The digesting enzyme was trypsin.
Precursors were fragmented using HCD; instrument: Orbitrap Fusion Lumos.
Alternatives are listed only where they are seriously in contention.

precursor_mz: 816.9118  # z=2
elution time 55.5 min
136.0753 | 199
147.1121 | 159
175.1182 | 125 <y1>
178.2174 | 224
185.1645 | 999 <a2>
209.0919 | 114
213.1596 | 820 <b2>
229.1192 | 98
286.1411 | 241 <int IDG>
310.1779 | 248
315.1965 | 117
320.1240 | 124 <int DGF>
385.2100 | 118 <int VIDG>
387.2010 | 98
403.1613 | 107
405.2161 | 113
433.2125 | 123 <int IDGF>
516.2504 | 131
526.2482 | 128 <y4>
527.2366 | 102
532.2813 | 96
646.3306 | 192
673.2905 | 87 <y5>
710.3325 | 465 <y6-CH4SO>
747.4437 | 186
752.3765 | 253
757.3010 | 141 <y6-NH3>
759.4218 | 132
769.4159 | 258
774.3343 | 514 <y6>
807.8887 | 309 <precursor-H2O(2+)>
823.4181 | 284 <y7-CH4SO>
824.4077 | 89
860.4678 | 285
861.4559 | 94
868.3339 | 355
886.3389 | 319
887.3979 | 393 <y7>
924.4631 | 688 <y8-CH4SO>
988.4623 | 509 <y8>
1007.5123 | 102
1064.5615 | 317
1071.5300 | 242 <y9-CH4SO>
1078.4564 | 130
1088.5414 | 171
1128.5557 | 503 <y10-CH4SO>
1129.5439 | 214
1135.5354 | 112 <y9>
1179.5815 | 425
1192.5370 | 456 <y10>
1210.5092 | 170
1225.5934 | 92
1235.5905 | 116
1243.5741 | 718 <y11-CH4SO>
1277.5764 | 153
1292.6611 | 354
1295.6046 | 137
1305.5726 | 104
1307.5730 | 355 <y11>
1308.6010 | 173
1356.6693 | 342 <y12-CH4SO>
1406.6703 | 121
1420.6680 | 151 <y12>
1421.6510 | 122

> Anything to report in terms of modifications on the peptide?
Yes. On the peptide: oxidation on M10 and oxidation on M13.

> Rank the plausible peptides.
LVIDGFTITM(+15.99)FGM(+15.99)R (99%)

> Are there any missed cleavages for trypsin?
No site was missed.